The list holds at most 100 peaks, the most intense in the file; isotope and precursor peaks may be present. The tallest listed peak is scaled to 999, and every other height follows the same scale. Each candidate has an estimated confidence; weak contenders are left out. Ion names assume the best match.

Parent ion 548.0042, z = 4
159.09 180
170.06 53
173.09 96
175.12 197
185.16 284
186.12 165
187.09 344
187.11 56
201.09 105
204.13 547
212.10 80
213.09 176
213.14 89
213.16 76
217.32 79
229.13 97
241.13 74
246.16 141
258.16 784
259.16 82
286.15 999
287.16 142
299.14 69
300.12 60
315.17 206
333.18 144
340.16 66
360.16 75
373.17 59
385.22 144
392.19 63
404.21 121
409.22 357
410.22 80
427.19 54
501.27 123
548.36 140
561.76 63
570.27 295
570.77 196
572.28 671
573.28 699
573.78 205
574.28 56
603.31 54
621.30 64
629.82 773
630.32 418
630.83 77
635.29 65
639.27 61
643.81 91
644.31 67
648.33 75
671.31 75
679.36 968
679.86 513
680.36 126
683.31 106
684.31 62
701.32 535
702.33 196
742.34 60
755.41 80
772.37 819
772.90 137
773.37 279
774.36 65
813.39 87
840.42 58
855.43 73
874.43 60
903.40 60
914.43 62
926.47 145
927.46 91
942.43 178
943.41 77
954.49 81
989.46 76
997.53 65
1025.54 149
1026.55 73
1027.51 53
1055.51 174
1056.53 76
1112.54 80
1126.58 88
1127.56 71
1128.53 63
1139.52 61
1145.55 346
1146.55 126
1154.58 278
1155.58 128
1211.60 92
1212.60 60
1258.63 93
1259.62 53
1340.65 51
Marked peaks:
mz,ion
175.12,y1
187.09,b3++
229.13,y2-NH3
246.16,y2
300.12,internal SPD
340.16,internal PNQ
360.16,internal PDF
373.17,b3
392.19,y3-NH3
409.22,y3
410.22,y3 isotope
427.19,internal PNQS
501.27,b4
561.76,b10-NH3++
570.27,b10++
570.77,b10++ isotope
572.28,y4
635.29,b11-NH3++
639.27,internal PNQSPD
643.81,b11++
644.31,b11++ isotope
683.31,y5-H2O
684.31,y5-H2O isotope
701.32,y5
702.33,y5 isotope
772.37,y6
773.37,y6 isotope
774.36,y6 2nd isotope
840.42,b7
903.40,y7
927.46,b8
1139.52,b10
Assignment: KDEKPNQSPDFMAEYYAR (99%)
Modified residues: none
Elemental formula: C96H141N25O32S
Monoisotopic mass: 2187.9895 Da
Error: -0.8 ppm
Share of listed intensity explained: 31%
Bonds covered: 12 of 17
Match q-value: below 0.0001
Source protein: Signal recognition particle receptor FtsY (ftsY, Q8CWX8)
Organism: Streptococcus mutans
Neutral mass: 2187.988 Da
Residues the ladder does not order: K1-E3, P5-Q7, P9-D10
Probable co-eluting peptide: VWVIGVDRDQAAEGK (3+), giving y2 204.13, b2 286.15, y3 333.18, b3 385.22, y4 404.21, y6 603.31, y8 874.43, y9 989.46, y11 1145.55, y12 1258.63

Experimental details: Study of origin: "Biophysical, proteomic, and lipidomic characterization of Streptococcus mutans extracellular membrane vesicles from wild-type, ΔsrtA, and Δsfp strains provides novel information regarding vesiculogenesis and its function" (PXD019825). Taxonomy: Streptococcus mutans serotype C. Proteins were digested with trypsin. The spectra were recorded on Q Exactive HF.